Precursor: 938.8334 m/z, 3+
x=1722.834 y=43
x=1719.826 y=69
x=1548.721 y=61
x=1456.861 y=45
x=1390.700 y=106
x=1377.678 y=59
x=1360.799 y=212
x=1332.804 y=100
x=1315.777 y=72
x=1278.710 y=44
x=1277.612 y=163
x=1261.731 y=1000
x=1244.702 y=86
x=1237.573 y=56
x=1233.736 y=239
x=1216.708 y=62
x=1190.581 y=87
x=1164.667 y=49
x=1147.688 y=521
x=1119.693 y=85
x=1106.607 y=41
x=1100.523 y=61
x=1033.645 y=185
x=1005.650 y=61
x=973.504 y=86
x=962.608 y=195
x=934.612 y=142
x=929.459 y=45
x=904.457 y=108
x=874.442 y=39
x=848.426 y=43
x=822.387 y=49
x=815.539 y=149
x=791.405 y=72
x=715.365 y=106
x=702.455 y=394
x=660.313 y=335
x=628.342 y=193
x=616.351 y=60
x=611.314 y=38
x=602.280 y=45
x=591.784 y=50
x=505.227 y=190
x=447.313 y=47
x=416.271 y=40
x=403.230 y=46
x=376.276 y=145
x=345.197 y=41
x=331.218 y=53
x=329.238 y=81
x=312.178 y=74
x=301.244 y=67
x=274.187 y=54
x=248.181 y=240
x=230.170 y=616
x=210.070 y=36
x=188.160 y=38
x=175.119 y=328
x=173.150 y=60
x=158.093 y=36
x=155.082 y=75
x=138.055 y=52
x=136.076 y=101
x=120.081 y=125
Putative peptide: [+229.1629]-K[+229.1629]DLFANNVLSGGTTM[+15.9949]YPGIADR
How sure: 0.90
Formula: C118[13C]8H202N30[15N]2O38S; Monoisotopic mass: 2813.4788 Da; Precursor mass error: -0.1 ppm; Intensity explained: 66%; Observed mass: 2813.478 Da; Order not fixed by the main ion series: K1-D2, L9-M15, P17-D21
Annotation: imm. F at 120.081 | imm. Y at 136.076 | int PG at 155.082 | y1-NH3 at 158.093 | y1 at 175.119 | whole tag at 230.170 | y6-NH3 at 611.314 | y6 at 628.342 | b2 at 702.455 | y7 at 791.405 | b3 at 815.539 | y8-CH4SO at 874.442 | a4 at 934.612 | b4 at 962.608 | a5 at 1005.650 | b5 at 1033.645 | a6 at 1119.693 | b6 at 1147.688 | y12-CH4SO at 1190.581 | a7 at 1233.736 | b7-NH3 at 1244.702 | b7 at 1261.731 | y13-CH4SO at 1277.612 | a8 at 1332.804 | b8 at 1360.799 | y14-CH4SO at 1390.700 | b9-NH3 at 1456.861

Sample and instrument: Experimental condition: organism: Gammarus lacustris; material: whole body; mixed conditions: heat shock (24.6 °C, 24 h), control 6 °C before and after exposition, pooled reference. Peptides were produced with trypsin as the protease. Instrument used: Q Exactive. Processing: isotope clusters collapsed and converted to charge 1; other peaks left as measured.